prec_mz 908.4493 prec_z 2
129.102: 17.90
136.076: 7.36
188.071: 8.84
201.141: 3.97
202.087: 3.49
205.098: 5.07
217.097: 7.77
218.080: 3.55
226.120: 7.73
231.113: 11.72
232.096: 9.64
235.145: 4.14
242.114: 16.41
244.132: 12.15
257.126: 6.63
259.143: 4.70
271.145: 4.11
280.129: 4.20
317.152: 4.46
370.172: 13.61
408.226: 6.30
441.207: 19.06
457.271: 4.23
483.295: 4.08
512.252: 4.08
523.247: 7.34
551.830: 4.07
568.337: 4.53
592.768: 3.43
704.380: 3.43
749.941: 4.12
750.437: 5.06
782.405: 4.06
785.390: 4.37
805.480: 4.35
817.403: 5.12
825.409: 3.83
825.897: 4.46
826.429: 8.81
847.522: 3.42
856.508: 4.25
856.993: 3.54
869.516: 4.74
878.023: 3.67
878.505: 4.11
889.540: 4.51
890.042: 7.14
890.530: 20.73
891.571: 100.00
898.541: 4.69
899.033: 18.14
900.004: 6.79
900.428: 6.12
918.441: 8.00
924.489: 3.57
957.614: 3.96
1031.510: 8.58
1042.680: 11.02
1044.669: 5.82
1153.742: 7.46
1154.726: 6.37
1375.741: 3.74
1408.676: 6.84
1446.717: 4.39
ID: [+42.0106]-AQQAADKYLYVDKNF (prob. 99%)
Chemical formula: C83H122N20O26
Theoretical neutral mass: 1814.8839 Da
Precursor mass error: +0.1 ppm
Share of listed intensity explained: 26%
Bond coverage: 10 of 14
Source protein: Myosin-9 (MYH9, P35579)
Neutral mass: 1814.884 Da
Order not shown by the fragments: A1-Q2, D6-Y8, Y10-V11
Fragment matches: 441.21 (b4), 242.11 (b2), 370.17 (b3), 1031.51 (b9), 918.44 (b8), 136.08 (immonium Y), 523.25 (y4), 1408.68 (b12), 408.23 (y3), 900.43 (b8-H2O), 817.40 (b14-NH3²⁺), 825.90 (b14²⁺), 1446.72 (y12), 785.39 (y6), 280.13 (y2), 271.15 (internal-QAA), 512.25 (b5), 1375.74 (y11)

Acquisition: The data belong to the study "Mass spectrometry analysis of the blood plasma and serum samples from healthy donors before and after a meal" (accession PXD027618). organism=Homo sapiens. The sample: material: blood serum; clinical group: healthy; extract: endogenous peptides (below 10 kDa ultrafiltrate, C18 desalted). No protease was used to prepare these peptides. Spectra were acquired on Q Exactive HF.